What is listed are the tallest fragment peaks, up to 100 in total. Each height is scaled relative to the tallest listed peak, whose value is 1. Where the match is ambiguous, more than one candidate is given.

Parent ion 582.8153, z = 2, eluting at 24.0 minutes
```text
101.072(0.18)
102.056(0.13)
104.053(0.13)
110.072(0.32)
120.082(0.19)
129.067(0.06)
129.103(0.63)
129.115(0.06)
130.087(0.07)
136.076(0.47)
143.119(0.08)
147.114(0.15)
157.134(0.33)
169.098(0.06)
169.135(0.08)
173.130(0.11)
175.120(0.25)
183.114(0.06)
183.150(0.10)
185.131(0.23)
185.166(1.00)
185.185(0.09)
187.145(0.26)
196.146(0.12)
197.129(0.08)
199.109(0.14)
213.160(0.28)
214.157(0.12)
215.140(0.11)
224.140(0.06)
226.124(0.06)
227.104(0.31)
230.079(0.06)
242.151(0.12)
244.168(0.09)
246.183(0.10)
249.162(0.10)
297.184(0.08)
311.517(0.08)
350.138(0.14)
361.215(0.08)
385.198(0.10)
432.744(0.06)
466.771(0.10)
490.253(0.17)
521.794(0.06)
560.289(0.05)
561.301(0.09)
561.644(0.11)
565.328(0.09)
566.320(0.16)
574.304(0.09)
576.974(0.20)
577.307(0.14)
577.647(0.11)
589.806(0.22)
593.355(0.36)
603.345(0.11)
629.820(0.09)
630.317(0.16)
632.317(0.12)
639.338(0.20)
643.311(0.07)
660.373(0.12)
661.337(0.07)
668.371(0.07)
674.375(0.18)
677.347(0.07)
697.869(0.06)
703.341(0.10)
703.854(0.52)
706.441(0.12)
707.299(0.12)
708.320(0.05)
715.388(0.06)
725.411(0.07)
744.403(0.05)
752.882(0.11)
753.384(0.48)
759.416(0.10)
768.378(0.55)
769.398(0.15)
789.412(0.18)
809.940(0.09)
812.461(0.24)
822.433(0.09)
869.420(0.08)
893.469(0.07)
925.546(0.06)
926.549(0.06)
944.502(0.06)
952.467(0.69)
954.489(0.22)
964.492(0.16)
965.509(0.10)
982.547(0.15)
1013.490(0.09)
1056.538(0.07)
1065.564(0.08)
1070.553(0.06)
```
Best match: VIYDAIEDVK, 0.99
Modified residues: none | Molecular formula: C53H85N11O18 | Calculated mass: 1163.6074 Da | Precursor error: +7.4 ppm | Matched intensity: 29% | Precursor neutral mass: 1163.616 Da | Order not fixed by the main ion series: none
What each peak is:
102.056,Imm-E
129.103,y1-H2O
130.087,y1-NH3
136.076,Imm-Y
147.114,y1
185.166,a2
213.160,b2
246.183,y2
350.138,internal-YDA
361.215,y3
490.253,y4
574.304,parent-NH3(2+)
603.345,y5
674.375,y6
789.412,y7
952.467,y8
1065.564,y9

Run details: The sample is from Acididesulfobacillus acetoxydans. Digestion of the proteins employed trypsin. These are HCD spectra acquired on Orbitrap Exploris 480.